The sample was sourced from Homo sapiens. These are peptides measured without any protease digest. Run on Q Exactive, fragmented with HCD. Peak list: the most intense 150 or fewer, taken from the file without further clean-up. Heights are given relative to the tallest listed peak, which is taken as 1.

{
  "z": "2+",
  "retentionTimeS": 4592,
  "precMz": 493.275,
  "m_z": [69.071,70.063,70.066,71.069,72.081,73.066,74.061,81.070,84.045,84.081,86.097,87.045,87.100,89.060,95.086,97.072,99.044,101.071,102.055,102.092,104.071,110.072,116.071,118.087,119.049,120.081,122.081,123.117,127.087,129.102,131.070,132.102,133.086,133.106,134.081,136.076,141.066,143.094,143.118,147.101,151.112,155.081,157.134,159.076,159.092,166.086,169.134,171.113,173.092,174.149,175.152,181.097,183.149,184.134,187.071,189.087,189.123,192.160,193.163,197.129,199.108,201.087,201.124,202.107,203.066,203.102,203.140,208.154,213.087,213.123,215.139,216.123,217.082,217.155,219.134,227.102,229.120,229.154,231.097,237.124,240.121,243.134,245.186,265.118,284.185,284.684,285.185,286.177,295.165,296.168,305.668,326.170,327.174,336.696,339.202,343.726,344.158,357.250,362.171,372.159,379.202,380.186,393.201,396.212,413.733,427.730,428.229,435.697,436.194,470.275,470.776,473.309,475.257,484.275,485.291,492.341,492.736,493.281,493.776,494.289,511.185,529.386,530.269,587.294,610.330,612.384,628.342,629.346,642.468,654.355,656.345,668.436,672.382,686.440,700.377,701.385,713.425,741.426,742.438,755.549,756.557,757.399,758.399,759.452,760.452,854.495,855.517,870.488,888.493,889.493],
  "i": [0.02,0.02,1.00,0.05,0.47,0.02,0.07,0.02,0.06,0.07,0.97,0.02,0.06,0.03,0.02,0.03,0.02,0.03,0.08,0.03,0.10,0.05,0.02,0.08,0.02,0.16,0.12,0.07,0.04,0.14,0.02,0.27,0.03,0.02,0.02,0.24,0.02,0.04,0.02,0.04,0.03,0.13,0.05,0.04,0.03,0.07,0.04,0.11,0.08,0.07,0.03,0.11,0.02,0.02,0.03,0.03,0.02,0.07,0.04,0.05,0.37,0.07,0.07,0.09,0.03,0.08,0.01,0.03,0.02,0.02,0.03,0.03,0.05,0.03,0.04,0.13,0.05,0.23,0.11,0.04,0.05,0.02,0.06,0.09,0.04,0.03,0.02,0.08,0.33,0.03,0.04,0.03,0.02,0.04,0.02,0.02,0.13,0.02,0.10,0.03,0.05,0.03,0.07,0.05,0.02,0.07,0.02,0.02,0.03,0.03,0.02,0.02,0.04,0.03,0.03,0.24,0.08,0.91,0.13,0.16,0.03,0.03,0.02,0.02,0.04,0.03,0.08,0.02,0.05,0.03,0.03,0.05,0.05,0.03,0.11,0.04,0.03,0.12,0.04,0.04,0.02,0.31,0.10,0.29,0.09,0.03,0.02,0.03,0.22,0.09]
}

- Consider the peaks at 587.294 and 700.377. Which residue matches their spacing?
  Peak-to-peak difference 113.083; matches leucine or isoleucine (L/I), residue mass 113.084.

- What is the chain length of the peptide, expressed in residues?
  Its length is 9 residues.

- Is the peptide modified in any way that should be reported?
  None to report.

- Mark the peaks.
  132.102 [y1], 229.154 [y2], 286.177 [y3], 612.384 [y6], 759.452 [y7], 888.493 [y8], 227.102 [b2], 530.269 [b4], 587.294 [b5], 700.377 [b6], 757.399 [b7], 379.202 [b7++], 427.730 [b8++], 870.488 [y8-H2O], 199.108 [a2], 672.382 [a6], 484.275 [precursor-H2O++], 493.281 [precursor++], 127.087 [internal GP-CO], 143.118 [internal GL-CO], 155.081 [internal GP], 171.113 [internal GL], 70.066 [Imm-P], 84.045 [Imm-E-H2O], 86.097 [Imm-L/I], 102.055 [Imm-E], 120.081 [Imm-F], 71.069 [Imm-P M+1], 87.100 [Imm-L/I M+1], 133.106 [y1 M+1], 428.229 [b8++ M+1], 701.385 [b6 M+1], 758.399 [b7 M+1], 760.452 [y7 M+1], 889.493 [y8 M+1]

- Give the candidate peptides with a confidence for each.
  PEFRGLGPL
Posterior probability: 99%

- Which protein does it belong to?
  Coatomer subunit gamma-1 (COPG1, Q9Y678), residues 621 to 629.